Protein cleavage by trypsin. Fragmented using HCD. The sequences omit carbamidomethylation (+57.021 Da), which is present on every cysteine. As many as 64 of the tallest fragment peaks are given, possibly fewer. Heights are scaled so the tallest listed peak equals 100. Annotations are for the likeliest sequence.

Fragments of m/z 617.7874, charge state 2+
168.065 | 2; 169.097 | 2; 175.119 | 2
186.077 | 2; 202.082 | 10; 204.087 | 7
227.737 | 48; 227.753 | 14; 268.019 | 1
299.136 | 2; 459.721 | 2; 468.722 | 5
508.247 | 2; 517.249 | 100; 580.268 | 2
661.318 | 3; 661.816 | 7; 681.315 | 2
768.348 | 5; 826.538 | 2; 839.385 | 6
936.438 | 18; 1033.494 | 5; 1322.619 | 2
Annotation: 517.25 is y11(2+) | 936.44 is y10 | 202.08 is b2 | 839.39 is y9 | 1033.49 is y11 | 768.35 is y8 | 468.72 is y10(2+) | 681.32 is y7 | 169.10 is internal-PA | 580.27 is y6 | 508.25 is y11-H2O(2+) | 459.72 is y10-H2O(2+) | 299.14 is b3 | 175.12 is y1
Assignment: SNPPASTSSGSSR (near certain, 99%)
Molecular formula: C47H79N17O22 | Mass error: +1.4 ppm | Explained intensity: 64% | Bond coverage: 7 of 12 | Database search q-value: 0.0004 | Observed mass: 1233.560 Da